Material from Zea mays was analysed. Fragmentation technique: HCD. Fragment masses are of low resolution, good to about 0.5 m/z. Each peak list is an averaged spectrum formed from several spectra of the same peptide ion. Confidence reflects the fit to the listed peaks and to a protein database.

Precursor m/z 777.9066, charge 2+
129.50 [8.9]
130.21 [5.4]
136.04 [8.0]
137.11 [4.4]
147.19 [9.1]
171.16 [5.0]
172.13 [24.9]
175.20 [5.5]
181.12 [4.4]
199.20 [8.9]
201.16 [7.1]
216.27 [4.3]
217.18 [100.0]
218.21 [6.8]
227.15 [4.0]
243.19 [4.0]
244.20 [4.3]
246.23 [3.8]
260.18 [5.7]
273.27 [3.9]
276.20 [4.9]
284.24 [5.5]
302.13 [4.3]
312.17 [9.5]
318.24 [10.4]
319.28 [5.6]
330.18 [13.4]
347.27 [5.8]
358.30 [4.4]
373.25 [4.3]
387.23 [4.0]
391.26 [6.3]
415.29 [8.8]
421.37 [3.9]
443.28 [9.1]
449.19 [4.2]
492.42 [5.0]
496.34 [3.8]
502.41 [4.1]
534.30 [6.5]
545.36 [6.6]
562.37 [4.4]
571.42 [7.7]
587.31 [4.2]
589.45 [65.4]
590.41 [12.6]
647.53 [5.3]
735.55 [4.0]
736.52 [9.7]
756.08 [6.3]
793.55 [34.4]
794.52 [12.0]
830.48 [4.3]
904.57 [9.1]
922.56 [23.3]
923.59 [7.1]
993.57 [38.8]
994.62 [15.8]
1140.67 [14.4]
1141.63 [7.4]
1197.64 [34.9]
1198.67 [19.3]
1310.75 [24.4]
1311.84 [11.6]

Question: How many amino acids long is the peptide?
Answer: 14 residues.

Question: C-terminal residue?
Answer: Lysine, symbol K.

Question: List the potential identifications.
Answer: MILGFAEGFPTMLK
Match confidence: 99%
Other contenders: nothing close

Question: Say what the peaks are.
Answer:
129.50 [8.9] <n/a>
130.21 [5.4] <y1-NH3>
136.04 [8.0] <n/a>
137.11 [4.4] <n/a>
147.19 [9.1] <y1>
171.16 [5.0] <n/a>
172.13 [24.9] <n/a>
175.20 [5.5] <n/a>
181.12 [4.4] <n/a>
199.20 [8.9] <n/a>
201.16 [7.1] <n/a>
216.27 [4.3] <n/a>
217.18 [100.0] <a2>
218.21 [6.8] <n/a>
227.15 [4.0] <b2-H2O>
243.19 [4.0] <y2-NH3>
244.20 [4.3] <n/a>
246.23 [3.8] <n/a>
260.18 [5.7] <y2>
273.27 [3.9] <n/a>
276.20 [4.9] <n/a>
284.24 [5.5] <n/a>
302.13 [4.3] <n/a>
312.17 [9.5] <n/a>
318.24 [10.4] <n/a>
319.28 [5.6] <n/a>
330.18 [13.4] <a3>
347.27 [5.8] <n/a>
358.30 [4.4] <b3>
373.25 [4.3] <y3-H2O>
387.23 [4.0] <a4>
391.26 [6.3] <y3>
415.29 [8.8] <b4>
421.37 [3.9] <n/a>
443.28 [9.1] <n/a>
449.19 [4.2] <n/a>
492.42 [5.0] <y4>
496.34 [3.8] <n/a>
502.41 [4.1] <n/a>
534.30 [6.5] <a5>
545.36 [6.6] <b5-NH3>
562.37 [4.4] <b5>
571.42 [7.7] <y5-H2O>
587.31 [4.2] <n/a>
589.45 [65.4] <y5>
590.41 [12.6] <y5 iso1>
647.53 [5.3] <n/a>
735.55 [4.0] <n/a>
736.52 [9.7] <y6>
756.08 [6.3] <n/a>
793.55 [34.4] <y7>
794.52 [12.0] <y7 iso1>
830.48 [4.3] <n/a>
904.57 [9.1] <y8-H2O>
922.56 [23.3] <y8>
923.59 [7.1] <y8 iso1>
993.57 [38.8] <y9>
994.62 [15.8] <y9 iso1>
1140.67 [14.4] <y10>
1141.63 [7.4] <y10 iso1>
1197.64 [34.9] <y11>
1198.67 [19.3] <y11 iso1>
1310.75 [24.4] <y12>
1311.84 [11.6] <y12 iso1>

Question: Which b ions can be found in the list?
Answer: b3, b4 and b5.

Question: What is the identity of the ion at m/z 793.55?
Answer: m/z 793.55 is assigned as y7, that is, the last 7 residues (GFPTMLK), charge 1+.

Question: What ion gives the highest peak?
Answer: m/z 217.18 = a2; the first 2 residues (MI), charge 1+, minus CO.